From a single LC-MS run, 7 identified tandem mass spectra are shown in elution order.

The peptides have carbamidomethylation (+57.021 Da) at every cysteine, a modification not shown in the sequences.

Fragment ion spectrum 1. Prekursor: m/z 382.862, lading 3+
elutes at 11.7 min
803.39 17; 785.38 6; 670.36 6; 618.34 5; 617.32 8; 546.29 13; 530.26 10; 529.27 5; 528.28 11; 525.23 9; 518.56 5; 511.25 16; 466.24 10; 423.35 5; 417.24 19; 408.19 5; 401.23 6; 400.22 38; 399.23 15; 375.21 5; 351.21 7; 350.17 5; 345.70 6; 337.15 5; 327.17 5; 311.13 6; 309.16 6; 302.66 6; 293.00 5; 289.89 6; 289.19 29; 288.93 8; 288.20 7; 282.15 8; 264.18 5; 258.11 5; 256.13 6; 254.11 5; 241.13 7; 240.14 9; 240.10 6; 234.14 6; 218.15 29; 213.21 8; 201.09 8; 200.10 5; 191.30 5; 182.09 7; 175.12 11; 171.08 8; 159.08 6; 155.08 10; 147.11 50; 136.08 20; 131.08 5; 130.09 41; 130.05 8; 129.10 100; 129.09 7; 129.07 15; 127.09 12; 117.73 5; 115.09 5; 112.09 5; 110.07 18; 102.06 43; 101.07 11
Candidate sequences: {"NTKGEAEQAAK": 0.99}
Bond coverage: 8 of 10
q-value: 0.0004
Taxon: Mus musculus
Marked peaks:
y1 147.11
y2 218.15
y3 289.19
y4 417.24
y5 546.29
y6 617.32
y6^2 309.16
y8 803.39
y9^2 466.24
b5 530.26
y1-H2O 129.10
y1-NH3 130.09
y4-H2O 399.23
y4-NH3 400.22
y5-H2O 528.28
y8-H2O 785.38
b3-NH3 327.17
int(GEA-H2O) 240.10
int(GEA) 258.11
imm. Q 101.07
imm. E 102.06

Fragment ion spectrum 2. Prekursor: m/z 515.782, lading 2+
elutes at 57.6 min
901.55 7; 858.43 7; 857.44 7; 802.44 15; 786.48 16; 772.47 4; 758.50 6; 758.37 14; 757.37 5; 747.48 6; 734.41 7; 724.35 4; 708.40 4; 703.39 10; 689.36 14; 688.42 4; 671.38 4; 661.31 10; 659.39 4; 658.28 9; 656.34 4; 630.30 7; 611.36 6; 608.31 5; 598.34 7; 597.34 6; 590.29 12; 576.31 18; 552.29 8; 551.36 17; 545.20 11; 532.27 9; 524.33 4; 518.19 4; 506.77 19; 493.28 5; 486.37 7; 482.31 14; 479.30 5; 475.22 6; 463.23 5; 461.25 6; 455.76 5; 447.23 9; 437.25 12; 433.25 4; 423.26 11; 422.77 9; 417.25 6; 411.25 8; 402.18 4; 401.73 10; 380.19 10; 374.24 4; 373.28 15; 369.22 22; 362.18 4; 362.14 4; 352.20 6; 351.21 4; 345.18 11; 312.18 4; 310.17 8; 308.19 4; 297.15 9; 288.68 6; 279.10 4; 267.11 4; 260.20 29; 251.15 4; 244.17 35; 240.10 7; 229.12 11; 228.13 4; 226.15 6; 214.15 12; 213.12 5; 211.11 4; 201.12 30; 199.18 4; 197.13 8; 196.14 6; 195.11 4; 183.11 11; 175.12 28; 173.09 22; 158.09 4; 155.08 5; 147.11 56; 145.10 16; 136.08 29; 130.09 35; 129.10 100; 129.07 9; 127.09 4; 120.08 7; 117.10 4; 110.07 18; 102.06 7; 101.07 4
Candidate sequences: {"EVLHELYK": 0.99}
Bond coverage: 5 of 7
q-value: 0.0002
Taxon: Mus musculus
Marked peaks:
y1 147.11
y2 310.17
y3 423.26
y5 689.36
y5^2 345.18
y6 802.44
y6^2 401.73
b2 229.12
b5 608.31
y1-H2O 129.10
y1-NH3 130.09
b2-H2O 211.11
b4-H2O 461.25
b5-H2O 590.29
b6-H2O 703.39
b6-H2O^2 352.20
a1 102.06
a2 201.12
p-H2O^2 506.77
int(LHE) 380.19
int(LHEL) 493.28
imm. H 110.07
imm. Y 136.08
Another precursor seems to contribute: TAVCDIPPR [z=2] - b2 173.09, y1 175.12, y3 369.22, y4 482.31, y5 597.34, y6 757.37

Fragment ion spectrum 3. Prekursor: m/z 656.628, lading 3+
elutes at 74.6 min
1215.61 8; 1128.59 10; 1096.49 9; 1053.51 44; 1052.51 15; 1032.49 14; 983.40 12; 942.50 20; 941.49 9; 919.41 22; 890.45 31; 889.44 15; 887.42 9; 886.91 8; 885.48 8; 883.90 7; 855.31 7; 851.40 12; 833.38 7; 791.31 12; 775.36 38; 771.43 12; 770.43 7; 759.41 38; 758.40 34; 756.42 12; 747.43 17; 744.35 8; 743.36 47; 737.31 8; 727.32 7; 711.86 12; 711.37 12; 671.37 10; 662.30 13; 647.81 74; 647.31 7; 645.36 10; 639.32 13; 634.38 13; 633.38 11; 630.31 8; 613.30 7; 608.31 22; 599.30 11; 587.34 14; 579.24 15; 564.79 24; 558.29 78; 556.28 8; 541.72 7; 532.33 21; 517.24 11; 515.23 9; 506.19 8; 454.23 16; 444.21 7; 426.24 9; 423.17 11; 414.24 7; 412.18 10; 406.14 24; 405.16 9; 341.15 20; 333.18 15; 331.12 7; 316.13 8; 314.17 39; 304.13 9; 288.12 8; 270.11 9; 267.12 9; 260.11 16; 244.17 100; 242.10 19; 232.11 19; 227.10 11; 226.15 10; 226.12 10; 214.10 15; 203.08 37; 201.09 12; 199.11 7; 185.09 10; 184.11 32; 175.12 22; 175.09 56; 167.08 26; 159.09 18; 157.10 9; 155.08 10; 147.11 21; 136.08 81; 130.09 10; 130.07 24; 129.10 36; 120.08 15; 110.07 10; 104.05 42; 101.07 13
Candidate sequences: {"MATDPENIIKEM[+15.9949]PM[+15.9949]CR": 0.90}
Bond coverage: 8 of 15
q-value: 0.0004
Taxon: Mus musculus
Marked peaks:
y1 175.12
y4 579.24
y6 855.31
y7 983.40
y8 1096.49
y12^2 775.36
b2 203.08
b3 304.13
y4-CH4SO 515.23
y6-CH4SO 791.31
y7-CH4SO 919.41
y8-CH4SO 1032.49
y12-CH4SO^2 743.36
a2 175.09
imm. M 104.05
Another precursor seems to contribute: QMYMSLPQGEK [z=2] - y1 147.11, b2 260.11, b3 423.17, y5 558.29, y7 758.40, y8 889.44, y9 1052.51

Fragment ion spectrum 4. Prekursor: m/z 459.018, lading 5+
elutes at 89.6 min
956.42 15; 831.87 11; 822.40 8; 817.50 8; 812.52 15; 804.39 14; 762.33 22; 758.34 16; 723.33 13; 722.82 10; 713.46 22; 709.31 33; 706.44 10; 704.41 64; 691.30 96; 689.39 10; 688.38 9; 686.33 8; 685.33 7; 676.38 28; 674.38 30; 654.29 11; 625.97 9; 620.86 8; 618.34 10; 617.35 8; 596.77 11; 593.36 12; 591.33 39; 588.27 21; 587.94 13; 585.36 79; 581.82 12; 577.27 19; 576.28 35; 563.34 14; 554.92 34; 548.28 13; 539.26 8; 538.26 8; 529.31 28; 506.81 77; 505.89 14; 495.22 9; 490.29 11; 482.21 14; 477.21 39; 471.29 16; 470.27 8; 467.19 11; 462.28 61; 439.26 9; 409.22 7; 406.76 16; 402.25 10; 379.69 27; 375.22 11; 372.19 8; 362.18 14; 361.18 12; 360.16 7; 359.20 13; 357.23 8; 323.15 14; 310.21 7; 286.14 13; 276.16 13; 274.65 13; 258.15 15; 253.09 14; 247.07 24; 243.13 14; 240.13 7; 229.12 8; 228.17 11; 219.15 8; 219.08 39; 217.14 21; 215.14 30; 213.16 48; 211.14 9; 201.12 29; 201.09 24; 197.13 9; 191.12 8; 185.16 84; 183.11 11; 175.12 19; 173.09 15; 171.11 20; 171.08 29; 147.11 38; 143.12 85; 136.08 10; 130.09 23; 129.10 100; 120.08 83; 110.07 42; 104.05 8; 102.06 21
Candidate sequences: {"GLDMLVFAHDHVGHGQSEGER": 0.99}
Bond coverage: 12 of 20
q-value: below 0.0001
Taxon: Mus musculus
Marked peaks:
y1 175.12
y3 361.18
y7 762.33
y9 956.42
y11^2 596.77
y12^2 654.29
y13^2 722.82
y13^3 482.21
y14^2 758.34
y14^3 505.89
y15^2 831.87
y15^3 554.92
y16^3 587.94
b2 171.11
b3 286.14
a2 143.12
a3 258.15
int(LDM) 360.16
imm. E 102.06
imm. M 104.05
imm. H 110.07
imm. F 120.08
y16^3 isotope 588.27
y13^2 isotope 723.33
Another precursor seems to contribute: ELHDVDLAEVKPLVEK [z=4] - y1 147.11, b2 243.13, y2 276.16, y3 375.22, y5 585.36, b6 709.31, y6 713.46, y7 812.52, b7 822.40

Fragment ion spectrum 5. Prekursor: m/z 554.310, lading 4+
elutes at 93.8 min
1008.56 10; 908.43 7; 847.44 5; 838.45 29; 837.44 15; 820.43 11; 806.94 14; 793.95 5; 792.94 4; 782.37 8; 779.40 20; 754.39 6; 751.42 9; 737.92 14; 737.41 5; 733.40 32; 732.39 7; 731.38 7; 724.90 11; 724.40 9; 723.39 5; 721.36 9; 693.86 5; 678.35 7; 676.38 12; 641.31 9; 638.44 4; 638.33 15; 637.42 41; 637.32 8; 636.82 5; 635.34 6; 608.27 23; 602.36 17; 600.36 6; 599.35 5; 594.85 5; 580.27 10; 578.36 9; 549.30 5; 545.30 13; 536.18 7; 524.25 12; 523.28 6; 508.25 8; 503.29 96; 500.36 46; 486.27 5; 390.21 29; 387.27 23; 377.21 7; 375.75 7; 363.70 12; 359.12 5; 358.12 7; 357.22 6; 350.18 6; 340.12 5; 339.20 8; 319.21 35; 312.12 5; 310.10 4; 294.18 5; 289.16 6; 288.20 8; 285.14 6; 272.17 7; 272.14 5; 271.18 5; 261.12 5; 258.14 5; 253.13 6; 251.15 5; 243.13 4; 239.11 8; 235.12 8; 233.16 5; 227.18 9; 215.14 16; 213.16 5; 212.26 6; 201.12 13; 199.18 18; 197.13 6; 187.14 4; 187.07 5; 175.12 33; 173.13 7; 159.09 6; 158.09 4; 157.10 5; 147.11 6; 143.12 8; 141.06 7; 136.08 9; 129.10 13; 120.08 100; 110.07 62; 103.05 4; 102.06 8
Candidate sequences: {"LITHLKPHTFYNFVLTNR": 0.99}
Bond coverage: 10 of 17
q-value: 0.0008
Taxon: Mus musculus
Marked peaks:
y1 175.12
y2 289.16
y3 390.21
y4 503.29
y5 602.36
b2 227.18
b5 578.36
b10^2 594.85
b11^2 676.38
b12^2 733.40
b13^2 806.94
y1-NH3 158.09
y2-NH3 272.14
y4-NH3 486.27
b12-H2O^2 724.40
b12-NH3^2 724.90
a2 199.18
int(IT-CO) 187.14
int(IT-H2O) 197.13
int(VL) 213.16
int(IT) 215.14
int(PH) 235.12
int(TH) 239.11
int(HL) 251.15
int(YNFV) 524.25
imm. H 110.07
imm. F 120.08
imm. Y 136.08
Another precursor seems to contribute: LEFHNIETGIMTEK [z=3] - y1 147.11, b2 243.13, y4 508.25, b5 641.31, y6 678.35, b6 754.39

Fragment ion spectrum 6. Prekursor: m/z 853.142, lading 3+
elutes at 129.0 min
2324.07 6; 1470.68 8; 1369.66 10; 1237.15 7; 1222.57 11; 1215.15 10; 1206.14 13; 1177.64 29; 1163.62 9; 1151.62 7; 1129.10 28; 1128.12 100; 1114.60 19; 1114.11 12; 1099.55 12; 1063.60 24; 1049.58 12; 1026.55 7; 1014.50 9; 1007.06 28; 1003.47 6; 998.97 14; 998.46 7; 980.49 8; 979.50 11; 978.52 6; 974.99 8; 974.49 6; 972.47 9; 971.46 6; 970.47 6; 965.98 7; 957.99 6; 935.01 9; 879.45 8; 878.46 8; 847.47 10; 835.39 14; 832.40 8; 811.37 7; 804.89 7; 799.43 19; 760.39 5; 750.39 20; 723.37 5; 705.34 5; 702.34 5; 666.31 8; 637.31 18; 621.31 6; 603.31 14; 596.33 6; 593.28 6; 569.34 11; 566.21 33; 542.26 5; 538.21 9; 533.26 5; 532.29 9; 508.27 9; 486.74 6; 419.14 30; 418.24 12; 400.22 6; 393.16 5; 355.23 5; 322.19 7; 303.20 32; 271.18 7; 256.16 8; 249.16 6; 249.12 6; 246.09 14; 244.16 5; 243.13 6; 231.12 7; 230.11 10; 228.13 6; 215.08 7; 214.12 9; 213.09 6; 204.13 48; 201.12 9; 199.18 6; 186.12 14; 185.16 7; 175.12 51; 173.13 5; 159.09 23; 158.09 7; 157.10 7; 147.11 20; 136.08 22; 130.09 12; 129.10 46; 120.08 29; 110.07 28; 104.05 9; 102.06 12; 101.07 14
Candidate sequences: {"GVVVATGDRTVMGRIATLASGLEVGK": 0.90}
Bond coverage: 10 of 25
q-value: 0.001
Taxon: Mus musculus
Marked peaks:
y1 147.11
y2 204.13
y3 303.20
y23^2 1151.62
b2 157.10
b3 256.16
b4 355.23
b19^2 935.01
b20^2 978.52
b21^2 1007.06
b22^2 1063.60
b23^2 1128.12
b24^2 1177.64
b25^2 1206.14
y1-NH3 130.09
y2-H2O 186.12
a2 129.10
p-NH3^3 847.47
int(ATG) 230.11
imm. E 102.06
imm. M 104.05

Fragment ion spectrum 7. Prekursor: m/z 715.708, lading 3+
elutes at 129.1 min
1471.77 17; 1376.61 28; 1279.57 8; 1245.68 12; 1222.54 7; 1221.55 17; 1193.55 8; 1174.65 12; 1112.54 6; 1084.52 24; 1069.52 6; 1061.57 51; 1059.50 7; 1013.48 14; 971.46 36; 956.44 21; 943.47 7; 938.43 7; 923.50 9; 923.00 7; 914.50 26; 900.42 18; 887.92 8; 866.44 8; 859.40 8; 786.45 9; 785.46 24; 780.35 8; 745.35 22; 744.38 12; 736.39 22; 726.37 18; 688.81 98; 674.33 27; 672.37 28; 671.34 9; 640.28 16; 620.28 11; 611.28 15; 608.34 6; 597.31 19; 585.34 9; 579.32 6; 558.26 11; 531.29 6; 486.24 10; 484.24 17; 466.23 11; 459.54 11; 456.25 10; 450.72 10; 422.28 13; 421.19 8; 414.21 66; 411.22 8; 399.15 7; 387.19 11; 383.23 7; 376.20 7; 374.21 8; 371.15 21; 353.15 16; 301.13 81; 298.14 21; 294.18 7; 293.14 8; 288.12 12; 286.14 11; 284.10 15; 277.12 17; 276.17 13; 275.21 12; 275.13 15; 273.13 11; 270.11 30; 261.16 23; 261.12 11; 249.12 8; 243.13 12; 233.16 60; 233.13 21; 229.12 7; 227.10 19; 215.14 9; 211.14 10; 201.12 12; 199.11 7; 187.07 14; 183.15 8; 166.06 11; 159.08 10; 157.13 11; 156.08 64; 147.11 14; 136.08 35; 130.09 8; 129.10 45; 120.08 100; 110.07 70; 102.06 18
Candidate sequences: {"YHLPYPEAIFEISYFKK": 0.99}
Bond coverage: 13 of 16
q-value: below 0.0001
Taxon: Mus musculus
Marked peaks:
y1 147.11
y2 275.21
y3 422.28
y4 585.34
y5 672.37
y6 785.46
y7 914.50
y8 1061.57
y8^2 531.29
y9 1174.65
y10 1245.68
y12 1471.77
y12^2 736.39
y15^2 923.00
b2 301.13
b3 414.21
b5 674.33
b7 900.42
b7^2 450.72
b8 971.46
b8^2 486.24
y1-H2O 129.10
y1-NH3 130.09
y9-NH3^2 579.32
a2 273.13
a8 943.47
int(PEA) 298.14
int(LPY) 374.21
int(PEAI) 411.22
int(PYPEA) 558.26
int(PYPEAI) 671.34
imm. E 102.06
imm. H 110.07
imm. F 120.08
imm. Y 136.08
y15^2 isotope 923.50
Another precursor seems to contribute: IFPGDTILETGEVIPPMRDFPDQHH [z=4] - y1 156.08, b2 261.16, y2 293.14, y3 421.19, y6 780.35, y10 1279.57, y11 1376.61

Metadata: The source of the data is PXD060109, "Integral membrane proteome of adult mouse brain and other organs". The sample comes from Mus musculus. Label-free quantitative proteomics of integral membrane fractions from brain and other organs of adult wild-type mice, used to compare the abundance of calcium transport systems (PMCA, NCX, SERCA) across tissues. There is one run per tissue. Experimental condition: genotype: wild type; material: forebrain; extract: integral membrane fraction (carbonate-extracted); time: adult. The protease here was trypsin.